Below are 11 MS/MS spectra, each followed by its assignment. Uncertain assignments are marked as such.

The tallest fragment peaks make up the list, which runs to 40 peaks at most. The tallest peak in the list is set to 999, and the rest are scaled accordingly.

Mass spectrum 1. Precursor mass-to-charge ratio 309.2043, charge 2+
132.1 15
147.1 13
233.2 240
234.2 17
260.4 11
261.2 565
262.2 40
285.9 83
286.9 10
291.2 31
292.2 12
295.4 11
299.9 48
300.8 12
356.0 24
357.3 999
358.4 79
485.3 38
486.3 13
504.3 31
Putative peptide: no confident match

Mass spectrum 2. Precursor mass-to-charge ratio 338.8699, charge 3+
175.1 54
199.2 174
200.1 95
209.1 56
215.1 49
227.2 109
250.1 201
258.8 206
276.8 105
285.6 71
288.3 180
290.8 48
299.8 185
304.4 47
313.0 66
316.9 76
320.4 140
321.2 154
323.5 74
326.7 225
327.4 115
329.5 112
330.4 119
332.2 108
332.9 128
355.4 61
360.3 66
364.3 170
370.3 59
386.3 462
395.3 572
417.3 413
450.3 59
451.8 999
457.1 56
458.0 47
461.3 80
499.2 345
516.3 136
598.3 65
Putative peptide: KQLEVEIR (leaning)
Fragment ions:
mz,ion
417.3,y_3
499.2,b_4
258.8,y_4++
299.8,b_5++
288.3,y_2
364.3,b_6++
516.3,y_4
332.9,precursor-H2O+++
598.3,b_5
370.3,b_3
209.1,y_3++
175.1,y_1

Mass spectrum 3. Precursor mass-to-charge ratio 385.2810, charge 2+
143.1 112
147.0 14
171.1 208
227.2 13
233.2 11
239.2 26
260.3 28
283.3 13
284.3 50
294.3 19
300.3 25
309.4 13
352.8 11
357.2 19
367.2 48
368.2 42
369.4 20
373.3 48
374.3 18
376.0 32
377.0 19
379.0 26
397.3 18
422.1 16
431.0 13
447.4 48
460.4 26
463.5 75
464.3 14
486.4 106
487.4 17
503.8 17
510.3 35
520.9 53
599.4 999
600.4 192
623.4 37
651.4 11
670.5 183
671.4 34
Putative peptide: VALILIK (fairly confident)
Fragment ions:
mz,ion
599.4,y_5
171.1,b_2
600.4,y_5 isotope
670.5,y_6
143.1,a_2
486.4,y_4
284.3,b_3
373.3,y_3
623.4,b_6
510.3,b_5
671.4,y_6 isotope
260.3,y_2
300.3,y_5++
374.3,y_3 isotope
487.4,y_4 isotope

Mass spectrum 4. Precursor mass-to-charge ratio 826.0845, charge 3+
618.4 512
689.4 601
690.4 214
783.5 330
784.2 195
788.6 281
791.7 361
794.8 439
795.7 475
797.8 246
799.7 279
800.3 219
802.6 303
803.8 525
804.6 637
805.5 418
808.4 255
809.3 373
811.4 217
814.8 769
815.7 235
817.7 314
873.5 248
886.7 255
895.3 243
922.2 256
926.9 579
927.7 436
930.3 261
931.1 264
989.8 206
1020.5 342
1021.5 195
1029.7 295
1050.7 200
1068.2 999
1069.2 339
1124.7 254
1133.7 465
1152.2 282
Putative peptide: unidentified

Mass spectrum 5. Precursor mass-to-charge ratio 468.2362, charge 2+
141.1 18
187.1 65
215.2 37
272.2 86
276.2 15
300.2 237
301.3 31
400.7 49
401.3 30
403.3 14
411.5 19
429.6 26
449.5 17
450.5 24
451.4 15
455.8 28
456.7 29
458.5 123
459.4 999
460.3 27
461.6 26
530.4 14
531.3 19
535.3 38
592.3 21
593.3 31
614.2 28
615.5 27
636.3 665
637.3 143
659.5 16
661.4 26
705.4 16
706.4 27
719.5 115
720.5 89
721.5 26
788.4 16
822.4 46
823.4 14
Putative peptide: IWTMQEK (tentative)
Fragment ions:
mz,ion
459.4,precursor-H2O++
636.3,y_5
300.2,b_2
637.3,y_5 isotope
272.2,a_2
822.4,y_6
535.3,y_4
401.3,b_3
276.2,y_2
823.4,y_6 isotope

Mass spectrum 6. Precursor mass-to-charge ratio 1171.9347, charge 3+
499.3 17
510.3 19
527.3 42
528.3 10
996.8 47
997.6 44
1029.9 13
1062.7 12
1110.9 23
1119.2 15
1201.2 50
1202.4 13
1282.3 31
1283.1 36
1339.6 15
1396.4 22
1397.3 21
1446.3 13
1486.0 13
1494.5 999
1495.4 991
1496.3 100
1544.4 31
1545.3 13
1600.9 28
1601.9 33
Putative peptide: unassigned

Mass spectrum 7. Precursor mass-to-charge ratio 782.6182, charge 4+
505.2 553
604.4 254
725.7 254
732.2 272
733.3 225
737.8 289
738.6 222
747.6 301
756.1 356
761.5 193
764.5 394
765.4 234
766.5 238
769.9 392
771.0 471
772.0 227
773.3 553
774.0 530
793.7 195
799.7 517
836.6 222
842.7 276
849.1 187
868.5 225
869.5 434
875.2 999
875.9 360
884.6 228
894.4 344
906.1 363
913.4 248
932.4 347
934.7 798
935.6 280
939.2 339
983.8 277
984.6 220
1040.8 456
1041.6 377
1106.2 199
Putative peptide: not identified

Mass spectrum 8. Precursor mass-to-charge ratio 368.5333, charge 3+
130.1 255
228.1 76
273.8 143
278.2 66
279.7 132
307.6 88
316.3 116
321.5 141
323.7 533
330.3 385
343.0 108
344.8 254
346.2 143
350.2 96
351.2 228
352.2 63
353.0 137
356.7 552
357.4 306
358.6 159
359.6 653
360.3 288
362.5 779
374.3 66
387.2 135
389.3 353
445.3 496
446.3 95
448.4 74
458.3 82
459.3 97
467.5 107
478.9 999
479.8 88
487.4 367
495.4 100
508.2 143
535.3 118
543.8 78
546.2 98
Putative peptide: no peptide assigned

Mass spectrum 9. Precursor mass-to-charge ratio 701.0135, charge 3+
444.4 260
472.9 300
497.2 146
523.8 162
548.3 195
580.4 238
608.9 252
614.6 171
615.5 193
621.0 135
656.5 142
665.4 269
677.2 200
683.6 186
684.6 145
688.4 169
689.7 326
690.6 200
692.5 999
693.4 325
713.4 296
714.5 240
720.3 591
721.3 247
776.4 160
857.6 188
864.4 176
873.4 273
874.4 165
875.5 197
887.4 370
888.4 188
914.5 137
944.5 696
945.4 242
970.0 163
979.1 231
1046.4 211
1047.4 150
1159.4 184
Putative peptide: EKLENIADWEC[+57.0215]PEVIQK (leaning)
Fragment ions:
mz,ion
713.4,y_6
873.4,y_7
857.6,b_14++
874.4,y_7 isotope

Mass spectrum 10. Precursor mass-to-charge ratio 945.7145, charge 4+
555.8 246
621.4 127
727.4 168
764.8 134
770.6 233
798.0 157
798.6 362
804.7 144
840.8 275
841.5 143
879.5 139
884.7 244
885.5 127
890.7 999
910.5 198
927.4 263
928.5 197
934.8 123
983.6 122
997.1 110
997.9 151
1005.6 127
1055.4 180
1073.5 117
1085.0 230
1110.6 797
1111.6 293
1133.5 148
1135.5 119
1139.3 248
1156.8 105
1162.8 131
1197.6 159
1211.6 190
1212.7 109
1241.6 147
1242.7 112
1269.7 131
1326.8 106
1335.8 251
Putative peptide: no confident match

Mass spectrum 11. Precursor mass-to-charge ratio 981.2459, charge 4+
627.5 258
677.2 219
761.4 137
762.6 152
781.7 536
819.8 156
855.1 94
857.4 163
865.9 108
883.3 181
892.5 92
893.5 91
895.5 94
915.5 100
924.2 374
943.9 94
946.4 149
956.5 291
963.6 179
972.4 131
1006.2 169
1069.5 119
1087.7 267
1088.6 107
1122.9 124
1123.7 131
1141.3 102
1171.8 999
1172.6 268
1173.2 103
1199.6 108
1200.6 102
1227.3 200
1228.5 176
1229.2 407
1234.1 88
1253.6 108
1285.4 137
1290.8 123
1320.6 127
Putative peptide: unassigned

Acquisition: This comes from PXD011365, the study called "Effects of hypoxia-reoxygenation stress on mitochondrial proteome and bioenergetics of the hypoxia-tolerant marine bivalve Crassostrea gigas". Sample species: Magallana gigas. Experimental condition: material: gill mitochondria; extract: phosphoprotein-enriched mitochondrial proteins. The sample was digested using trypsin. MS2 resolution: low (0.5 m/z tolerance).